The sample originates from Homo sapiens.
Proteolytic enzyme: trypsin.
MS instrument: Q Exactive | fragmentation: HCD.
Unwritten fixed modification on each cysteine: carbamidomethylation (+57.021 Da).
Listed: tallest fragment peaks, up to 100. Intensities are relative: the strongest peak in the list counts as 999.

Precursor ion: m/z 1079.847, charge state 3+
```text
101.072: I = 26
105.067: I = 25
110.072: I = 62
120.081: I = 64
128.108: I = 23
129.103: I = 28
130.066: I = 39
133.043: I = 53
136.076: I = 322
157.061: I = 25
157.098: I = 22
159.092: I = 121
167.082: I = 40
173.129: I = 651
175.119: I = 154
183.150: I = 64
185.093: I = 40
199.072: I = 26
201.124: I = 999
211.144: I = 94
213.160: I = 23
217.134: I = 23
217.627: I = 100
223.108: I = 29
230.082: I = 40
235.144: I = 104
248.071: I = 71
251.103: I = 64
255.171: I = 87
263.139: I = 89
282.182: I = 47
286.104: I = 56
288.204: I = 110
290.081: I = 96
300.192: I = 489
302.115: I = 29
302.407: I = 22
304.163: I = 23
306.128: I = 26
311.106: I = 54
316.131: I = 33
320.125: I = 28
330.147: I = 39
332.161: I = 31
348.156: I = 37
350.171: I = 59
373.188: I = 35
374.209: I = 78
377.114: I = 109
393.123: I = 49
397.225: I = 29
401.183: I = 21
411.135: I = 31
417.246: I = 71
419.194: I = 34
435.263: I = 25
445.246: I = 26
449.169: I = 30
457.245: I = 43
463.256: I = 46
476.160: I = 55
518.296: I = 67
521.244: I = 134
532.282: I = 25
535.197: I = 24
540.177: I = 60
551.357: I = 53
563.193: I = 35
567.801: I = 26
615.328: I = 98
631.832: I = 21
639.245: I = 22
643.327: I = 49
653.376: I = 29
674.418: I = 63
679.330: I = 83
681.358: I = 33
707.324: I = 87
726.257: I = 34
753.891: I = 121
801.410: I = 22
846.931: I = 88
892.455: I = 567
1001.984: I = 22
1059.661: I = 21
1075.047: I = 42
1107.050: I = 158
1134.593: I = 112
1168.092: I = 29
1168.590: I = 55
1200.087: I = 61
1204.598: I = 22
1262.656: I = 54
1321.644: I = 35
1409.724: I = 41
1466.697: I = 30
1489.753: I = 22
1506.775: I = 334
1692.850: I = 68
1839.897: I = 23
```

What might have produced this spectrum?
SIVYSCEWPLYM[+15.9949]WPFQK[+114.0429]PNYTEIR
Certainty: 99%

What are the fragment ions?
y1 175.119
y2 288.204
y3 417.246
y4 518.296
y5 681.358
y7 892.455
y8 1134.593
y8^2 567.801
y9 1262.656
y9^2 631.832
y10 1409.724
y11 1506.775
y11^2 753.891
y12 1692.850
y12^2 846.931
y13 1839.897
y14^2 1001.984
y16^2 1107.050
y17^2 1200.087
b2 201.124
b3 300.192
b4 463.256
y11-NH3 1489.753
y16-CH4SO^2 1075.047
y17-CH4SO^2 1168.092
b3-H2O 282.182
b4-H2O 445.246
b5-H2O 532.282
a2 173.129
a4 435.263
int PL-CO 183.150
int PL 211.144
int IV 213.160
int YS-CO 223.108
int VY-CO 235.144
int SC 248.071
int YS 251.103
int VY 263.139
int CE 290.081
int YM[+15.9949] 311.106
int EW 316.131
int VYS-H2O 332.161
int VYS 350.171
int PFQ 373.188
int PLY 374.209
int SCE 377.114
int YSC-H2O 393.123
int WPL 397.225
int YSC 411.135
int CEW 476.160
int PLYM[+15.9949] 521.244
int YSCE 540.177
int SCEW 563.193
int PFQK[+114.0429] 615.328
int PLYM[+15.9949]W 707.324
Imm-Q 101.072
Imm-F 120.081
Imm-C(cam) 133.043
Imm-Y 136.076
Imm-W 159.092
y17-CH4SO^2 M+1 1168.590